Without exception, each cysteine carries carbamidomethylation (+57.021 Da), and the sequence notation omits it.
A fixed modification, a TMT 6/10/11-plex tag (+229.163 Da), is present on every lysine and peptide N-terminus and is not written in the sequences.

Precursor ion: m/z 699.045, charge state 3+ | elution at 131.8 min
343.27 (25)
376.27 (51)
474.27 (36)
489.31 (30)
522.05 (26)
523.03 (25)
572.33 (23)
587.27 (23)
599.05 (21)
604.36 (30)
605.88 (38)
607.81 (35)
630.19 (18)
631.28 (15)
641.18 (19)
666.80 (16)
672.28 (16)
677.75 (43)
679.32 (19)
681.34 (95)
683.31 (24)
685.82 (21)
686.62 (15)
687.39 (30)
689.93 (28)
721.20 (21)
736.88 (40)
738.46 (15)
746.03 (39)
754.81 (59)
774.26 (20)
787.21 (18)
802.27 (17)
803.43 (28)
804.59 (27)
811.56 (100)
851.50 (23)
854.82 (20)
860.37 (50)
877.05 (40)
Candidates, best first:
1. VNGSEQTVVAFFIMPAR (0.90)
Mods: only the fixed ones | Elemental formula: C92[13C]4H152N23[15N]O26S | Calculated monoisotopic mass: 2094.1135 Da | Intensity explained: 40% | Protein match: Glycogen [starch] synthase, muscle (GYS1, P13807) | Species: Homo sapiens | Residues whose order the peaks leave open: V1-V9, F12-I13, P15-R17
Assigned peaks: 343.27 y3+; 474.27 y4+; 572.33 b9++; 607.81 b10++; 681.34 b11++; 811.56 b13++; 877.05 b14++; 599.05 b10-H2O++; 587.27 y5+ or b4+; 746.03 b12-H2O++ or y13-H2O++; 754.81 y13++ or b12++

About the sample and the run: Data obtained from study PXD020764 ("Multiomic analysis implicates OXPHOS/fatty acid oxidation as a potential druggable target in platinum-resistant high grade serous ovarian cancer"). The origin of the sample is Homo sapiens. Experimental condition: material: cells; health: high grade serous ovarian cancer; extract: acetyl-lysine peptide enrichment (acetylome); multiplexed conditions: cell line pairs (platinum-sensitive and resistant), carboplatin 8 h, 24 h or vehicle, plus bridge channel. The enzyme used for digestion was trypsin. Acquisition: CID on Orbitrap Fusion. Fragment tolerance: 0.5 m/z.